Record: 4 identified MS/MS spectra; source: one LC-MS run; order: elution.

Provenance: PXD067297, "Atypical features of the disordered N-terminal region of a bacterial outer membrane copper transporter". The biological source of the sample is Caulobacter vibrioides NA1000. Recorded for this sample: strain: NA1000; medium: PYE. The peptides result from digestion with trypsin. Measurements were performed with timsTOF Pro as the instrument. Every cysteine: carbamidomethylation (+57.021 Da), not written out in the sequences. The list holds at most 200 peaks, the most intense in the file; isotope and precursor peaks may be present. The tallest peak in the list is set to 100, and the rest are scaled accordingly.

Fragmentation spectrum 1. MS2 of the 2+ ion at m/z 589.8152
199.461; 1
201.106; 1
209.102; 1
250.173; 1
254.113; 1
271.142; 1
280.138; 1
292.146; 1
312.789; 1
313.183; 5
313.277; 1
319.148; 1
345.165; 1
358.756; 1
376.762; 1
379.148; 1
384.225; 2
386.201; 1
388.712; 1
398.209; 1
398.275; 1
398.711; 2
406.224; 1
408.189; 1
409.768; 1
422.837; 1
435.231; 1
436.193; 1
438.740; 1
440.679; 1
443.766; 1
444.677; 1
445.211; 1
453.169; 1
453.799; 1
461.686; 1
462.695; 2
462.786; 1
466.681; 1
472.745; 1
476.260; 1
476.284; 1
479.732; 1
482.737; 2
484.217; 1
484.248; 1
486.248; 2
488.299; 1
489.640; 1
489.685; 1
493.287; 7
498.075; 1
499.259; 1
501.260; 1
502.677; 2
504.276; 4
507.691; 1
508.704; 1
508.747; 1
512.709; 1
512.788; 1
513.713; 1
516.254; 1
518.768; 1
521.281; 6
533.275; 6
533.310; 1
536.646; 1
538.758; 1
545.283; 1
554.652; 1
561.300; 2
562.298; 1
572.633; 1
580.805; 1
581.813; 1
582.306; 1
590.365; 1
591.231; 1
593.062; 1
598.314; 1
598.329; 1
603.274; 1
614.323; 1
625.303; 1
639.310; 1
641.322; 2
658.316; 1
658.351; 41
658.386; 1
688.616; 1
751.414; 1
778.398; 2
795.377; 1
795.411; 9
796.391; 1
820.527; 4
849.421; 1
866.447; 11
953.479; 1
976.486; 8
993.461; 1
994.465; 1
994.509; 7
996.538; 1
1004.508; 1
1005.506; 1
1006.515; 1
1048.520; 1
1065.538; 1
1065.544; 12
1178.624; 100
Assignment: LAQAHPGTVER (secure, 99%)
Modified residues: none; Formula: C50H83N17O16; Error: -3.8 ppm; Share of listed intensity explained: 76%; Cleavages seen: 8 of 10
Annotation: 1178.62 parent, 658.35 y6, 1065.54 y10, 866.45 y8, 795.41 y7, 976.49 y9-H2O, 493.29 a5, 994.51 y9, 521.28 b5, 533.28 y10 2+, 313.18 b3, 504.28 y4, 384.23 b4, 561.30 y5, 641.32 y6-NH3, 1048.52 y10-NH3, 562.30 y5 isotope, 398.21 y7 2+, 209.10 int AH, 580.81 parent-H2O 2+, 1004.51 b10, 849.42 y8-NH3, 386.20 y3-NH3, 271.14 int AQA, 1005.51 b10 isotope

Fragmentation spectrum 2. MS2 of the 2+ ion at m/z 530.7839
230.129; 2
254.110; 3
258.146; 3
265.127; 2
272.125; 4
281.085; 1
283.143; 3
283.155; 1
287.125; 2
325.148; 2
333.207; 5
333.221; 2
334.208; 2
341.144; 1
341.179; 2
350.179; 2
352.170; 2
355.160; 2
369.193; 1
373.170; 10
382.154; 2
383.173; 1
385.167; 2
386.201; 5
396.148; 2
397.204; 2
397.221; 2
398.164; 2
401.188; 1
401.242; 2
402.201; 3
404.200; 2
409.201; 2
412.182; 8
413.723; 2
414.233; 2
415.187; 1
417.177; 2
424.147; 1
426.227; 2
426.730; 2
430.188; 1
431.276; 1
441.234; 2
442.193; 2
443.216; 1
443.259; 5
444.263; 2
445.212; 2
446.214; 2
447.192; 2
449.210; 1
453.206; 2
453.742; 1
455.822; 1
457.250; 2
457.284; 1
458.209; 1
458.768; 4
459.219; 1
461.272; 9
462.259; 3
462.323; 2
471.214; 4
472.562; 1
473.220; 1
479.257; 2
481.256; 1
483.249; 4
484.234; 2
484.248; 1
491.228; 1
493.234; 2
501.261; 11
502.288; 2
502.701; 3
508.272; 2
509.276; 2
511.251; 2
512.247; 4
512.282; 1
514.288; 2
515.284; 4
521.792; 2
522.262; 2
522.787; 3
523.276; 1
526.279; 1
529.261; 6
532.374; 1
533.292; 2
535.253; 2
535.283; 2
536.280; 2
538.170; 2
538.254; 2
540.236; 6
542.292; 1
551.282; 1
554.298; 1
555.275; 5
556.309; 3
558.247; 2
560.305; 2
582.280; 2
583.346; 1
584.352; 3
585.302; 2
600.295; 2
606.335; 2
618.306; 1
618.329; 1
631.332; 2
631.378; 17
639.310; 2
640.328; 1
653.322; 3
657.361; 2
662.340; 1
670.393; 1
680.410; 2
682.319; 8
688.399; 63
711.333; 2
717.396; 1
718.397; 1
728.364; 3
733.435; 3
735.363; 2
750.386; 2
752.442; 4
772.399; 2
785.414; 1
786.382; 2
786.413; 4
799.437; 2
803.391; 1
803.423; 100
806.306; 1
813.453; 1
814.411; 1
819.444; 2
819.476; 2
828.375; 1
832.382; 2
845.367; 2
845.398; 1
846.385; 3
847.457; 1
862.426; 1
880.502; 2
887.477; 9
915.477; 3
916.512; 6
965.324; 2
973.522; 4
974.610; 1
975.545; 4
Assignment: SGLDGVAQSVK (secure, 99%)
Modified residues: none; Formula: C44H77N13O17; Error: -2.6 ppm; Share of listed intensity explained: 50%; Cleavages seen: 7 of 10
Annotation: 803.42 y8, 688.40 y7, 631.38 y6, 373.17 b4, 461.27 y4, 412.18 b5-H2O, 916.51 y9, 386.20 int VAQS, 443.26 y4-H2O, 333.21 y3, 786.41 y8-NH3, 272.13 int DGV, 973.52 y10, 515.28 y5-NH3, 728.36 b8, 402.20 a5, 258.15 b3, 334.21 y3 isotope, 511.25 b6-H2O, 600.30 b7, 711.33 b8-NH3, 444.26 y4-H2O isotope, 522.26 parent-NH3 2+, 582.28 b7-H2O, 355.16 b4-H2O, 785.41 y8-H2O, 430.19 b5, 670.39 y7-H2O

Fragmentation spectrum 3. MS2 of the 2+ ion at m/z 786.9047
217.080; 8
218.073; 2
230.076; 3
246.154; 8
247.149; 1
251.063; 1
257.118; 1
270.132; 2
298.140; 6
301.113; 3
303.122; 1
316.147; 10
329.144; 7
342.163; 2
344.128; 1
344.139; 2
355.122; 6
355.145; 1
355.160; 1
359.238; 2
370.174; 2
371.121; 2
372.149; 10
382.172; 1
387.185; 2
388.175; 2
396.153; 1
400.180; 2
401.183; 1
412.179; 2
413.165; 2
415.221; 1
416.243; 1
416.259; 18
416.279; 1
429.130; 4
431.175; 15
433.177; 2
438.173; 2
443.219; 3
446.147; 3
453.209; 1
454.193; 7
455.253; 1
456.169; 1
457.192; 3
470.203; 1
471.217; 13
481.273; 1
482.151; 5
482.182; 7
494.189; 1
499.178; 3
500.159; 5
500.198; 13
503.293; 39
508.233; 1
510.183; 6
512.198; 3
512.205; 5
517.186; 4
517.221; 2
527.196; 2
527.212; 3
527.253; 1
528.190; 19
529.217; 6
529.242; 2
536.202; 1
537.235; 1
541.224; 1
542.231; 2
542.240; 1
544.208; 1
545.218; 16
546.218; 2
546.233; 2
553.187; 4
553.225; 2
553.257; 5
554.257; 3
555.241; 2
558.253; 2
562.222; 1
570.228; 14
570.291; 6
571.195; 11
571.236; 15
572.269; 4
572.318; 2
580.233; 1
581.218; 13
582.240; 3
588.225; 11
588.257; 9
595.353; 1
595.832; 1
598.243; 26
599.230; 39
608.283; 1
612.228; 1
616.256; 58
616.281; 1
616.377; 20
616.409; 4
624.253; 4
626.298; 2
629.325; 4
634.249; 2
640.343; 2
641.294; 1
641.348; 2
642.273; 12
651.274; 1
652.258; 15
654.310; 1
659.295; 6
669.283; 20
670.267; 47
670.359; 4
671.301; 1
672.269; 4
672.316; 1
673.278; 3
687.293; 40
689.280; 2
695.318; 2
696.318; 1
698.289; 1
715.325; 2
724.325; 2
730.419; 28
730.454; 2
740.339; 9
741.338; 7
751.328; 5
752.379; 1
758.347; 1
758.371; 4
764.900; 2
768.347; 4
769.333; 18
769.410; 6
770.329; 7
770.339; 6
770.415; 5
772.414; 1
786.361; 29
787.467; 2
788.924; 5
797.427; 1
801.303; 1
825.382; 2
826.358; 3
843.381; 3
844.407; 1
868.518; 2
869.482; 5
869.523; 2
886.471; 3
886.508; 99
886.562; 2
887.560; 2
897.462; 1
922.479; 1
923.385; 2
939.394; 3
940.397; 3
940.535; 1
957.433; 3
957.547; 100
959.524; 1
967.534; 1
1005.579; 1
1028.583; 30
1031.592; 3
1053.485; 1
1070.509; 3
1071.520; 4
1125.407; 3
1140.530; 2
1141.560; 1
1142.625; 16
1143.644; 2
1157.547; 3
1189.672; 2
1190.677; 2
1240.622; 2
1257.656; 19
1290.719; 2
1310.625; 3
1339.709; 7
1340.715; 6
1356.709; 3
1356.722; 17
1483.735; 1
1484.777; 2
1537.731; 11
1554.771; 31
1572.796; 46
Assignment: SEVDNAAVGNLSGIAR (secure, 99%)
Modified residues: none; Formula: C64H109N21O25; Error: +2.9 ppm; Share of listed intensity explained: 62%; Cleavages seen: 12 of 15
Annotation: 957.55 y10, 886.51 y9, 616.26 b6, 670.27 b7-NH3, 1572.80 parent, 687.29 b7, 503.29 y5, 599.23 b6-NH3, 1028.58 y11, 730.42 y7, 598.24 b6-H2O, 616.38 y6, 669.28 b7-H2O, 528.19 b5-NH3, 1257.66 y13, 769.33 b8-NH3, 416.26 y4, 1356.72 y14, 545.22 b5, 1142.63 y12, 431.18 b4, 316.15 b3, 372.15 int DNAA, 588.26 a6, 246.15 y2, 217.08 b2, 1339.71 y14-NH3, 329.14 int VDN, 770.34 b8-NH3 isotope, 659.30 a7, 1340.72 y14-NH3 isotope, 298.14 b3-H2O, 869.48 y9-NH3, 629.33 y13 2+, 768.35 b8-H2O, 527.21 b5-H2O, 826.36 b9-NH3, 301.11 int DNA, 843.38 b9, 230.08 int DN, 1310.63 b14-NH3, 957.43 b10, 1157.55 b12, 1070.51 b11, 1240.62 y13-NH3, 359.24 y3, 517.22 a5, 413.17 b4-H2O, 400.18 int VDNA, 546.22 b5 isotope, 1053.49 b11-NH3

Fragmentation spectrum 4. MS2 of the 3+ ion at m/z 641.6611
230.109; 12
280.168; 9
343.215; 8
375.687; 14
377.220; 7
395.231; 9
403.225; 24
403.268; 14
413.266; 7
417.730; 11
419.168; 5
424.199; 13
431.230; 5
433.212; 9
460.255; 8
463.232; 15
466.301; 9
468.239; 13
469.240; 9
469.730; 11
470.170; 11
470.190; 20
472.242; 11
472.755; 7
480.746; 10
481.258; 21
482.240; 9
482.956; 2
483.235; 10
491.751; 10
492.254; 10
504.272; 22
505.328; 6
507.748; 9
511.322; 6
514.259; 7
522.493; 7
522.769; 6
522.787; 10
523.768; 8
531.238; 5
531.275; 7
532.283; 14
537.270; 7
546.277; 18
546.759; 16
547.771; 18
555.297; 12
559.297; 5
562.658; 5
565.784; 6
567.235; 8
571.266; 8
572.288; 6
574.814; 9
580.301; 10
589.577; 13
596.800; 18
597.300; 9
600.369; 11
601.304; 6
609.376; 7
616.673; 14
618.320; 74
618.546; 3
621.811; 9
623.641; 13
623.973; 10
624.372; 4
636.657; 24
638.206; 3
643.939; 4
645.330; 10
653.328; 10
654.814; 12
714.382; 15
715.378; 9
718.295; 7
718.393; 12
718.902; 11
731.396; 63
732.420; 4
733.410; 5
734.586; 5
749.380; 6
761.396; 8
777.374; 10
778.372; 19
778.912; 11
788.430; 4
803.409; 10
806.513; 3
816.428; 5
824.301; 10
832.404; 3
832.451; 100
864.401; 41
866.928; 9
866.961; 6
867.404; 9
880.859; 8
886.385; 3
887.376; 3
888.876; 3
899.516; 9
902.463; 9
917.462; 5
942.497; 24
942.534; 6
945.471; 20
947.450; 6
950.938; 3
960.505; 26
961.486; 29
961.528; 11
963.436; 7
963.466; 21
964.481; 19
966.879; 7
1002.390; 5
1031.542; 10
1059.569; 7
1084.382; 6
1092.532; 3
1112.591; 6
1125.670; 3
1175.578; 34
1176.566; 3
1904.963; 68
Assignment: MNSHPPLSVQTLNTLDR (secure, 99%)
Modified residues: none; Formula: C81H135N25O27S; Error: -3.4 ppm; Share of listed intensity explained: 38%; Cleavages seen: 10 of 16
Annotation: 832.45 y7, 618.32 y5, 731.40 y6, 864.40 b8, 960.51 y8, 403.23 y3, 942.50 y8-H2O, 504.27 y4, 963.47 b9, 945.47 b9-H2O, 470.19 b4, 546.28 b10 2+, 596.80 b11 2+, 714.38 y6-NH3, 424.20 b8-NH3 2+, 718.39 y13-H2O 2+, 472.24 y8-NH3 2+, 653.33 b12 2+, 777.37 b7, 395.23 int PPLS, 482.24 b9 2+, 597.30 b11 2+ isotope, 567.24 b5, 537.27 b10-H2O 2+, 1059.57 y9, 749.38 a7, 601.30 y5-NH3